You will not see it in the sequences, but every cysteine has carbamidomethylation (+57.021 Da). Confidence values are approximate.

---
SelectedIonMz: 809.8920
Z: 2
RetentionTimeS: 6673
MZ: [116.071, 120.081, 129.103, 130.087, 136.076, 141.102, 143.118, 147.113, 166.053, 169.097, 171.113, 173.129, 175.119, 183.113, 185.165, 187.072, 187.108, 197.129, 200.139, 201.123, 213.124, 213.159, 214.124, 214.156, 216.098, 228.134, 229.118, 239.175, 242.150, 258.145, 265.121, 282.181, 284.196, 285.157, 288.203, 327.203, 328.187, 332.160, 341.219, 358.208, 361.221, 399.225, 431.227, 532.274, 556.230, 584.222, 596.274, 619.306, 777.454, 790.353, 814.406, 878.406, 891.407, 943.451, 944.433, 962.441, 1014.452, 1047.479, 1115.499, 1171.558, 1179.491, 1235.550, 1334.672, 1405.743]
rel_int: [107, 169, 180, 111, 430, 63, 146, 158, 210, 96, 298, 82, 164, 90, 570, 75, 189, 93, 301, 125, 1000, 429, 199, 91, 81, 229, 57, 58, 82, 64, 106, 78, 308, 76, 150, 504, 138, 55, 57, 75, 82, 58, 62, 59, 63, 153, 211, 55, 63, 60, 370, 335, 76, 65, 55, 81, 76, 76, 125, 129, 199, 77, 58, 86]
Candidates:
1. LVNLGCATGHPSFVM(+15.99)	99%
Modifications: oxidation on M15; Calculated mass: 1617.7643 Da; Intensity explained: 31%; Bond coverage: 9 of 14; Protein: Adenosylhomocysteinase (ahcy-1, P27604); Organism: Caenorhabditis elegans
Fragment assignments: y1 (166.053), y2 (265.121), y5 (596.274), y7 (790.353), y8 (891.407), y9 (962.441), y11 (1179.491), b2 (213.159), b3 (327.203), y2-CH4SO (201.123), y5-CH4SO (532.274), y9-H2O (944.433), y11-CH4SO (1115.499), a2 (185.165), int NLG (285.157), int PSF (332.160), int PSFV (431.227), imm. F (120.081)

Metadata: Species listed for the study: Caenorhabditis elegans and Homo sapiens. Cleaved with trypsin. Instrument and fragmentation method: Q Exactive HF, HCD.